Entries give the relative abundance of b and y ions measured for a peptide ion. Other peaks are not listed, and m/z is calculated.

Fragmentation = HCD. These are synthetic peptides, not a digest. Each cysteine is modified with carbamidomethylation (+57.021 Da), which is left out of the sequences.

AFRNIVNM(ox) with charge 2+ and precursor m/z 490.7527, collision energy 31
166.053 = 999 <y1+>
701.409 = 999 <b6+>
280.096 = 699 <y2+>
602.341 = 559 <b5+>
815.452 = 390 <b7+>
489.257 = 150 <b4+>
375.214 = 80 <b3+>
379.165 = 70 <y3+>
301.674 = 40 <b5++>
762.393 = 40 <y6+>
219.113 = 30 <b2+>
351.208 = 20 <b6++>
408.230 = 20 <b7++>

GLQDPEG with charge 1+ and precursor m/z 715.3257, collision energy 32
302.135 = 999 <y3+>
417.162 = 200 <y4+>
171.113 = 100 <b2+>
414.198 = 100 <b4+>
299.171 = 80 <b3+>
205.082 = 60 <y2+>
511.251 = 20 <b5+>
545.220 = 20 <y5+>
640.294 = 20 <b6+>

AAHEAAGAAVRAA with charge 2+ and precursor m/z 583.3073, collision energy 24
512.270 = 999 <y11++>
757.432 = 410 <y9+>
686.394 = 350 <y8+>
615.357 = 340 <y7+>
886.474 = 340 <y10+>
409.183 = 310 <b4+>
280.140 = 260 <b3+>
480.220 = 260 <b5+>
551.257 = 260 <b6+>
547.789 = 110 <y12++>
503.265 = 100 <b11++>
538.783 = 90 <b12++>
679.316 = 90 <b8+>
487.299 = 80 <y5+>
317.193 = 70 <y3+>
558.336 = 70 <y6+>
608.279 = 40 <b7+>
750.353 = 40 <b9+>
416.262 = 30 <y4+>
849.421 = 30 <b10+>

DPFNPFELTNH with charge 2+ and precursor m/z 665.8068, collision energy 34
857.415 = 999 <y7+>
213.087 = 919 <b2+>
360.155 = 699 <b3+>
156.077 = 689 <y1+>
371.167 = 529 <y3+>
270.120 = 480 <y2+>
474.198 = 400 <b4+>
484.251 = 400 <y4+>
613.294 = 300 <y5+>
429.211 = 210 <y7++>
760.362 = 190 <y6+>
971.458 = 190 <y8+>
1118.526 = 60 <y9+>
571.251 = 40 <b5+>
486.233 = 30 <y8++>
608.293 = 30 <y10++>
847.362 = 20 <b7+>

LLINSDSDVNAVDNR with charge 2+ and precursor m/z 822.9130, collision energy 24
1305.567 = 999 <y12+>
227.175 = 899 <b2+>
709.829 = 809 <y13++>
1191.524 = 619 <y11+>
688.337 = 609 <y6+>
404.189 = 529 <y3+>
989.465 = 480 <y9+>
1104.492 = 470 <y10+>
787.406 = 350 <y7+>
503.257 = 340 <y4+>
289.162 = 320 <y2+>
1418.651 = 320 <y13+>
340.259 = 280 <b3+>
574.294 = 270 <y5+>
653.287 = 250 <y12++>
902.433 = 230 <y8+>
454.302 = 160 <b4+>
656.361 = 130 <b6+>
766.371 = 130 <y14++>
858.420 = 110 <b8+>
1241.637 = 110 <b12+>
541.334 = 80 <b5+>
957.489 = 80 <b9+>
1142.569 = 80 <b11+>
175.119 = 60 <y1+>
1071.532 = 60 <b10+>
1356.664 = 50 <b13+>
596.265 = 40 <y11++>
743.393 = 40 <b7+>

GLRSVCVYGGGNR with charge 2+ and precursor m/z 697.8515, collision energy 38
882.389 = 999 <y8+>
1068.489 = 966 <y10+>
623.290 = 666 <y6+>
175.119 = 599 <y1+>
722.358 = 433 <y7+>
327.214 = 400 <b3+>
460.226 = 400 <y5+>
981.457 = 400 <y9+>
772.413 = 333 <b7+>
171.113 = 266 <b2+>
673.345 = 266 <b6+>
935.477 = 233 <b8+>
1220.584 = 166 <b12+>
612.799 = 133 <y11++>
992.498 = 133 <b9+>
1049.520 = 133 <b10+>
1106.541 = 133 <b11+>
337.176 = 100 <b6++>
403.205 = 100 <y4+>
414.246 = 100 <b4+>
513.314 = 100 <b5+>

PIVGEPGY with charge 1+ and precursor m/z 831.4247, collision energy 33
336.155 = 999 <y3+>
211.144 = 649 <b2+>
496.277 = 599 <b5+>
310.213 = 270 <b3+>
367.234 = 210 <b4+>
239.103 = 110 <y2+>
621.288 = 60 <y6+>
593.329 = 50 <b6+>
465.198 = 30 <y4+>
650.351 = 30 <b7+>
182.081 = 20 <y1+>

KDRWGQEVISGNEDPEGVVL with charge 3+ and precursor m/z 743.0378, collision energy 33
807.879 = 999 <b14++>
949.437 = 579 <b17++>
231.170 = 519 <y2+>
998.972 = 380 <b18++>
132.102 = 210 <y1+>
750.365 = 80 <b13++>
920.927 = 80 <b16++>
556.796 = 70 <b9++>
900.432 = 60 <b7+>
1048.506 = 60 <b19++>
1112.585 = 60 <b9+>
500.254 = 50 <b8++>
856.405 = 50 <b15++>
685.844 = 40 <b12++>
857.425 = 40 <y8+>
600.312 = 30 <b10++>
628.823 = 30 <b11++>
244.129 = 20 <b2+>
613.356 = 20 <y6+>
643.331 = 20 <b5+>
771.390 = 20 <b6+>
1199.617 = 20 <b10+>
1614.751 = 20 <b14+>
586.310 = 10 <b4+>
1256.638 = 10 <b11+>